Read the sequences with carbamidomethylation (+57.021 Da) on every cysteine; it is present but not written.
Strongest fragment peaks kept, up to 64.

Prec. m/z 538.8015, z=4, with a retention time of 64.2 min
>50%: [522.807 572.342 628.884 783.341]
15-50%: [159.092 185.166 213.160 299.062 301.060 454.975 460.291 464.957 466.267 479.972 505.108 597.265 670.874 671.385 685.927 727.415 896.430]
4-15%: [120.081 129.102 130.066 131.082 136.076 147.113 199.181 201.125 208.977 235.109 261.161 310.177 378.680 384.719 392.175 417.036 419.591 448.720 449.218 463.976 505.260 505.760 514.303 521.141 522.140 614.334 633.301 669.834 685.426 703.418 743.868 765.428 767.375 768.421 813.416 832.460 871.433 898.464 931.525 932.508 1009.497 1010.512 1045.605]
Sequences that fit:
#1 AHSSVDWLIVIVENDAKKK [secure]
Modified residues: none
Precursor error: +3.8 ppm
Share of listed intensity explained: 58%
From protein: Trafficking protein particle complex subunit 10 (TRAPPC10, P48553)
Location: 117-135
Measured neutral mass: 2151.177 Da
Order not shown by the fragments: A1-D6, N14-K18
Marked peaks: 129.102 is y1-H2O, 147.113 is y1, 159.092 is immonium W, 185.166 is int(IV-CO), 213.160 is int(IV), 392.175 is b7++, 419.591 is y11+++, 448.720 is b8++, 449.218 is b8++ isotope, 466.267 is y8++, 505.260 is b9++, 505.760 is b9++ isotope, 522.807 is y9++, 572.342 is y10++, 597.265 is b6, 628.884 is y11++, 685.426 is y12++, 685.927 is y12++ isotope, 703.418 is y6, 783.341 is b7, 832.460 is y7, 896.430 is b8, 931.525 is y8

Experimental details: Sample from Homo sapiens. The peptides result from digestion with trypsin. Precursor fragmentation: HCD.